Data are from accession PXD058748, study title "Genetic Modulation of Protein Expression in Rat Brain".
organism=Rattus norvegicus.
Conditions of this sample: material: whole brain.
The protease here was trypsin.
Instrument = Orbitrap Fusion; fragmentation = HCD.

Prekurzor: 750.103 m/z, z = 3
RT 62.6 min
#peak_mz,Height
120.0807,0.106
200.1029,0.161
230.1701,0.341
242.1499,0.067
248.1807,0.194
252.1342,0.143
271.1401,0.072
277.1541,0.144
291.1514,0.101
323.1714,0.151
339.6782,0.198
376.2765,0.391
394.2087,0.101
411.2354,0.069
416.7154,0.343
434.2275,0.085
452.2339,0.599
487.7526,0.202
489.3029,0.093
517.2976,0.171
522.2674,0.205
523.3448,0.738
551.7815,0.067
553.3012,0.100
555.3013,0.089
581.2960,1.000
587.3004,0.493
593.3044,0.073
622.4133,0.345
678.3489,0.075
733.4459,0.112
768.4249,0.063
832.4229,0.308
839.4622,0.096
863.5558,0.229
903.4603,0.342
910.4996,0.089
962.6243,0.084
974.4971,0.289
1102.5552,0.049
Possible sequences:
* [+229.1629]-M[+15.9949]GFPPGAAQALVLQVFK[+229.1629], very high
PTMs: a TMT 6/10/11-plex tag on the N-terminus, oxidation on M1 and a TMT 6/10/11-plex tag on K17
Formula: C100[13C]8H172N22[15N]2O25S
Theoretical neutral mass: 2247.2855 Da
Bond coverage: 12 of 16
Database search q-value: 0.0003
Stretches of unproven order: M1-G2, P5-G6, A10-L11, L13-Q14
Peak annotations: 581.2960 -> b3; 523.3448 -> y2; 376.2765 -> y1; 622.4133 -> y3; 903.4603 -> b7; 230.1701 -> whole tag; 832.4229 -> b6; 974.4971 -> b8; 863.5558 -> y5; 522.2674 -> internal PPGAAQ; 517.2976 -> b3-CH4SO; 200.1029 -> internal AQ; 323.1714 -> internal PPGA; 252.1342 -> internal PPG; 733.4459 -> y4-NH3; 120.0807 -> Imm-F; 394.2087 -> internal PPGAA; 553.3012 -> a3; 839.4622 -> b7-CH4SO; 910.4996 -> b8-CH4SO; 434.2275 -> b2; 962.6243 -> y6; 678.3489 -> b4; 271.1401 -> internal AAQ; 242.1499 -> internal LQ; 768.4249 -> b6-CH4SO; 1102.5552 -> b9